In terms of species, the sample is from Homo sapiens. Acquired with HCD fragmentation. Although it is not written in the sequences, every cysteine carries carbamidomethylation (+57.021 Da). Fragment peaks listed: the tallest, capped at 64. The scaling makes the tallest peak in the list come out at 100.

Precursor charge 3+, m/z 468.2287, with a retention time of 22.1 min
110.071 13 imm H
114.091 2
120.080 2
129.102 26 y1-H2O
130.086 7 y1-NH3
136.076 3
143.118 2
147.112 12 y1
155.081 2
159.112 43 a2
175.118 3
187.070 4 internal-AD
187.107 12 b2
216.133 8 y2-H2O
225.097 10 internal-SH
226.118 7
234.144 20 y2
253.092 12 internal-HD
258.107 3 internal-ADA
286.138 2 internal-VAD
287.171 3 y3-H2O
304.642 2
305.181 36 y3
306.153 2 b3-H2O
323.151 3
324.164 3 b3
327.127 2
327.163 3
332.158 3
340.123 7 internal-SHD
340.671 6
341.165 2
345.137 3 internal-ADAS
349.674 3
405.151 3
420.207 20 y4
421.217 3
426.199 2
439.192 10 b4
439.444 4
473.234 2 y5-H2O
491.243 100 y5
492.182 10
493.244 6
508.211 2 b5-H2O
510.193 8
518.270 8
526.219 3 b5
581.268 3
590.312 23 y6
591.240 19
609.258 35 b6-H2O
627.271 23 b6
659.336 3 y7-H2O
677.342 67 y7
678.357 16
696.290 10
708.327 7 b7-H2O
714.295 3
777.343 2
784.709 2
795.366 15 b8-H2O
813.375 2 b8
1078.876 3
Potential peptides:
1. VSHDSTVSVADASK 99%
PTMs: none
Formula: C57H95N17O24
Bond coverage: 12 of 13
Organism: Homo sapiens
Order taken from the database: V1-S2